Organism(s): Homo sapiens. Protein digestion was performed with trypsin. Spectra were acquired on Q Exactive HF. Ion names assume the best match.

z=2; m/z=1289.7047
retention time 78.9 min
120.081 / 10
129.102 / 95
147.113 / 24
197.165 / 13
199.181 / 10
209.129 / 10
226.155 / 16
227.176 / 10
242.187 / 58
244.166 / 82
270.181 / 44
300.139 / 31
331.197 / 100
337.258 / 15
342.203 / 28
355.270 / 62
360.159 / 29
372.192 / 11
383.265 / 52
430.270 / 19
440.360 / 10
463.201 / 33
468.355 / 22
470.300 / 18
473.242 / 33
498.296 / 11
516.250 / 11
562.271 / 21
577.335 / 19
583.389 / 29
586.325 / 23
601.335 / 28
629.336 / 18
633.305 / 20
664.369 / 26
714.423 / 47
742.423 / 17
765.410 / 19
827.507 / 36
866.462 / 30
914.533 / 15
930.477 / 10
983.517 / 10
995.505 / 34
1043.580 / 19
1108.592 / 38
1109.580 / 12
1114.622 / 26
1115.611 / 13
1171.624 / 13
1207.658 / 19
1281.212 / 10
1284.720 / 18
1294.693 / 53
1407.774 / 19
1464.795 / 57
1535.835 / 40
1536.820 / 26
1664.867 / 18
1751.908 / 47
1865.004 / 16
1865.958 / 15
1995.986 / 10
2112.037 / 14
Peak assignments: imm F (120.081), y1-H2O (129.102), y1 (147.113), int. LI-CO (199.181), y2-H2O (226.155), int. LI (227.176), b2 (242.187), y2 (244.166), y3 (331.197), b3-H2O (337.258), int. LID (342.203), b3 (355.270), int. IDM (360.159), y4 (430.270), a4 (440.360), b4 (468.355), int. KLID (470.300), int. LIDM (473.242), y5 (577.335), y6 (664.369), b6 (714.423), y7 (765.410), b7 (827.507), y8 (866.462), b8 (914.533), y9 (995.505), b9 (1043.580), y10 (1108.592), b10 (1114.622), b21-H2O^2 (1115.611), y11 (1207.658), b12 (1284.720), y12 (1294.693), y13 (1407.774), y14 (1464.795), y15 (1535.835), y16 (1664.867), y17 (1751.908), y18 (1865.004)
Assignment: IKLIDMLSEAGLSVIETTSFVSPK
Conf.: near certain
Runners-up: none close
Modifications: none
Calculated mass: 2577.3975 Da
Precursor error: -1.0 ppm
Matched intensity: 72%
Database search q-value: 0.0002
From protein: Hydroxymethylglutaryl-CoA lyase, mitochondrial (HMGCL, P35914)
Location: 57-80
Measured neutral mass: 2577.395 Da